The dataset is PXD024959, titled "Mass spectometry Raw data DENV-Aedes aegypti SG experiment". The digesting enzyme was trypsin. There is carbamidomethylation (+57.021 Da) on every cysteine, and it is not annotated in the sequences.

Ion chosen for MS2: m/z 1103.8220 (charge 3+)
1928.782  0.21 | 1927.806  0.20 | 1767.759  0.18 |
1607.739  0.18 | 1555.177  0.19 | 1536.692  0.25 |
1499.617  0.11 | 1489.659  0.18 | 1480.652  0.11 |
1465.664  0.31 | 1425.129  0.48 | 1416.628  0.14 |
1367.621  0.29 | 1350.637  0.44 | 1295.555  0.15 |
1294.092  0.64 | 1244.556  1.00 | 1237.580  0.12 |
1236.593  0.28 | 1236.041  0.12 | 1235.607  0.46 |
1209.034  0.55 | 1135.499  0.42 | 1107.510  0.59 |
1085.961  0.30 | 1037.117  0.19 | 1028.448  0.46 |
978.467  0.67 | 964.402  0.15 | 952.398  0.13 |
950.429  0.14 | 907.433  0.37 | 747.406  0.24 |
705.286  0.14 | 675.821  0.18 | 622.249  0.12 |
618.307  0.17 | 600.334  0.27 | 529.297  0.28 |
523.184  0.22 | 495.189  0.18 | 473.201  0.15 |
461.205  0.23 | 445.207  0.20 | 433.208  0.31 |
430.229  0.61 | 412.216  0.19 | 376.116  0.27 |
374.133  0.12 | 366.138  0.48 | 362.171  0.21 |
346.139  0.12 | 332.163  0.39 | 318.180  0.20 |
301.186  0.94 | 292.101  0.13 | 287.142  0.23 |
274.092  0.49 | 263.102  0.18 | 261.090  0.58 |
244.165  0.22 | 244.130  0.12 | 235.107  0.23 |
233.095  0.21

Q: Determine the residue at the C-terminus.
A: K, that is, lysine.

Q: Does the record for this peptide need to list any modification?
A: Yes, this peptide carries deamidation on N5.

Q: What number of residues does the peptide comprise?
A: Residue count: 29.

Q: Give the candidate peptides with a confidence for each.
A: TVMEN(+0.98)FVAFVDKCCAADDKEACFAVEGPK - very strong, 99%

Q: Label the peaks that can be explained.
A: [(1244.556, "y22 2+"), (301.186, "y3"), (978.467, "y9"), (1294.092, "y23 2+"), (430.229, "y4"), (1107.510, "y10"), (261.090, "int. ME"), (1209.034, "y21 2+"), (1425.129, "y25 2+"), (1235.607, "y11"), (1028.448, "y18 2+"), (1350.637, "y12"), (1135.499, "y20 2+"), (332.163, "b3"), (907.433, "y8"), (1465.664, "y13"), (433.208, "a4"), (1085.961, "y19 2+"), (1367.621, "y24 2+"), (529.297, "y5"), (376.116, "int. MEN(+0.98)"), (600.334, "y6"), (1536.692, "y14"), (747.406, "y7"), (461.205, "b4"), (235.107, "int. N(+0.98)F-CO"), (244.165, "y2"), (523.184, "int. MEN(+0.98)F"), (233.095, "int. ME-CO"), (362.171, "int. N(+0.98)FV"), (318.180, "int. FVA"), (1927.806, "y17"), (1555.177, "y27 2+"), (1037.117, "y27 3+"), (412.216, "y4-H2O"), (675.821, "y12 2+"), (1607.739, "y15"), (1767.759, "y16"), (263.102, "int. N(+0.98)F"), (1489.659, "y26 2+"), (618.307, "y11 2+"), (964.402, "y17 2+"), (1416.628, "y25-NH3 2+"), (705.286, "b6-H2O"), (1236.041, "y22-NH3 2+"), (244.130, "int. DK"), (1480.652, "y26-H2O 2+")]